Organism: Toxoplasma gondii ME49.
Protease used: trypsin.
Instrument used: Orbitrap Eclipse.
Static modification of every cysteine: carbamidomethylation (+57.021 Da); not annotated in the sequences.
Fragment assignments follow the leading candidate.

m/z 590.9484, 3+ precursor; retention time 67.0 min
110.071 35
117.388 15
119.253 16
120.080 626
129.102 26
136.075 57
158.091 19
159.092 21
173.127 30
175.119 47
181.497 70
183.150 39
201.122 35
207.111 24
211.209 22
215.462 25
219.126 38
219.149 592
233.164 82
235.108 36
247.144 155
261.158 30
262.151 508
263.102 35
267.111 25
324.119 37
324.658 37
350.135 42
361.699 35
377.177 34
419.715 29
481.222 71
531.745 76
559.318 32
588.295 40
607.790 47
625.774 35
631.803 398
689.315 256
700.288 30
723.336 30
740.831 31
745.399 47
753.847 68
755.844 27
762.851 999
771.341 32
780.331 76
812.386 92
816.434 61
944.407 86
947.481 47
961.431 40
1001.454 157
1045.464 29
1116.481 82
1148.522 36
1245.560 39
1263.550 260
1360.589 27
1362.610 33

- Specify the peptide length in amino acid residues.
  It has 15 residues.

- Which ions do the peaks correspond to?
  y1	175.119
y2	262.151
y3	377.177
y5^2	324.658
y8	961.431
y8^2	481.222
y9^2	531.745
y10^2	588.295
y11^2	631.803
y12^2	689.315
y13^2	762.851
y14^2	812.386
b2	247.144
y1-NH3	158.091
y8-NH3	944.407
y9-NH3	1045.464
y11-NH3	1245.560
y12-NH3	1360.589
y13-H2O^2	753.847
a2	219.149
internal SL-CO	173.127
internal SL	201.122
internal FD-CO	235.108
internal FD	263.102
internal FDS	350.135
internal PTDRDD	700.288
Imm-F	120.080

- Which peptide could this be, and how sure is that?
  FVFDSLTPTDRDDSR (secure, 99%)

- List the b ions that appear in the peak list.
  b2.

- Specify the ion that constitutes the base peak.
  Ion y13^2 is the peak at m/z 762.851: the last 13 residues (FDSLTPTDRDDSR), charge 2+.